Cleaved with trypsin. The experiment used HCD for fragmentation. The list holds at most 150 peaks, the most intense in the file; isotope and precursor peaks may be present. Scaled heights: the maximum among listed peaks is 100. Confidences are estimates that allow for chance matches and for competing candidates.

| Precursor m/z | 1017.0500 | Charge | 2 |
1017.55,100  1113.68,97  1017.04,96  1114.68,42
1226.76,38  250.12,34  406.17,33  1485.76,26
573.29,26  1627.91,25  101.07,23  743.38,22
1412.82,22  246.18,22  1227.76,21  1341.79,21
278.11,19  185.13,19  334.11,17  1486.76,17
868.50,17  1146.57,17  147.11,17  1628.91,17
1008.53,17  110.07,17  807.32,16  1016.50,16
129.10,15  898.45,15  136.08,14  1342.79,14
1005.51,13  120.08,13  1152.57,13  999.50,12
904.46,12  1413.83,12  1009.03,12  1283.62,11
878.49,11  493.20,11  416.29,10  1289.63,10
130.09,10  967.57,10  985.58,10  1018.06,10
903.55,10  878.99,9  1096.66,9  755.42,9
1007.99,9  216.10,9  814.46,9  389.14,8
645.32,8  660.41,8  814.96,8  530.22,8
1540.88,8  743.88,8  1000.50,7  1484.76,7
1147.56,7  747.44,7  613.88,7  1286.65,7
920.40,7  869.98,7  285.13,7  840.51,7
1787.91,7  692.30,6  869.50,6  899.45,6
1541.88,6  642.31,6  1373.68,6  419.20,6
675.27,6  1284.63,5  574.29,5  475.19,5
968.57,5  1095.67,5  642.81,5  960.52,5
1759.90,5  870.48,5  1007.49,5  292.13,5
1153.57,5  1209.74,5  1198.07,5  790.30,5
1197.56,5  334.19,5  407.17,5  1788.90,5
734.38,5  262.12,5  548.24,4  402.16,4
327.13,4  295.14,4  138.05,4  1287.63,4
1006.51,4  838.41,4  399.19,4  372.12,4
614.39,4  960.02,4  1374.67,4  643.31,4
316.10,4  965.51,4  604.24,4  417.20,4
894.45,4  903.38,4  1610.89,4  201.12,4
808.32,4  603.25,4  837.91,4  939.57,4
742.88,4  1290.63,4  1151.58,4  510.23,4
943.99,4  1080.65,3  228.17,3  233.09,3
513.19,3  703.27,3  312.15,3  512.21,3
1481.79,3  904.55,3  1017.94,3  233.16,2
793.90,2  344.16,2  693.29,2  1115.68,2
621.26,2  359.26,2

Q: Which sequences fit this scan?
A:
* NYQSQADIPIRSPFGIVK, 0.90

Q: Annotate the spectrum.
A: imm. Q (101.07), imm. F (120.08), y1-H2O (129.10), y1-NH3 (130.09), imm. Y (136.08), y1 (147.11), internal QS (216.10), y2-H2O (228.17), y2 (246.18), a2 (250.12), b2 (278.11), internal YQ (292.13), internal QSQ (344.16), y3 (359.26), b3-NH3 (389.14), internal SQAD (402.16), b3 (406.17), b3 isotope (407.17), y4 (416.29), b4-H2O (475.19), b4 (493.20), b5-H2O (603.25), b5-NH3 (604.24), y11++ (613.88), y11++ isotope (614.39), b5 (621.26), y6 (660.41), b6-NH3 (675.27), b6 (692.30), y7 (747.44), b7-NH3 (790.30), b7 (807.32), b7 isotope (808.32), y15++ (814.46), y15++ isotope (814.96), b15++ (837.91), b15++ isotope (838.41), y16-NH3++ (869.98), y16-NH3++ isotope (870.48), y16++ (878.49), y16++ isotope (878.99), b16++ (894.45), b8-NH3 (903.38), y8 (903.55), y8 isotope (904.55), b8 (920.40), b17++ (943.99), y17++ (960.02), y17++ isotope (960.52), parent-NH3++ (1008.53), parent-NH3++ isotope (1009.03), parent++ (1017.04), parent++ isotope (1017.55), y10-H2O (1095.67), y10-NH3 (1096.66), y10 (1113.68), y10 isotope (1114.68), y10 2nd isotope (1115.68), y11-NH3 (1209.74), y11 (1226.76), y11 isotope (1227.76), b11 (1286.65), y12 (1341.79), y12 isotope (1342.79), b12 (1373.68), b12 isotope (1374.67), y13 (1412.82), y13 isotope (1413.83), y14 (1540.88), y14 isotope (1541.88), y15-NH3 (1610.89), y15 (1627.91), y15 isotope (1628.91), a16 (1759.90), b16 (1787.91), b16 isotope (1788.90)

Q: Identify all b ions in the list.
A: b2, b3, b4, b5, b6, b7, b8, b11, b12, b15, b16 and b17.

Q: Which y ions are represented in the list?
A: y1, y2, y3, y4, y6, y7, y8, y10, y11, y12, y13, y14, y15, y16 and y17.

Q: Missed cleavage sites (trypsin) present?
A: 1 altogether: after R11.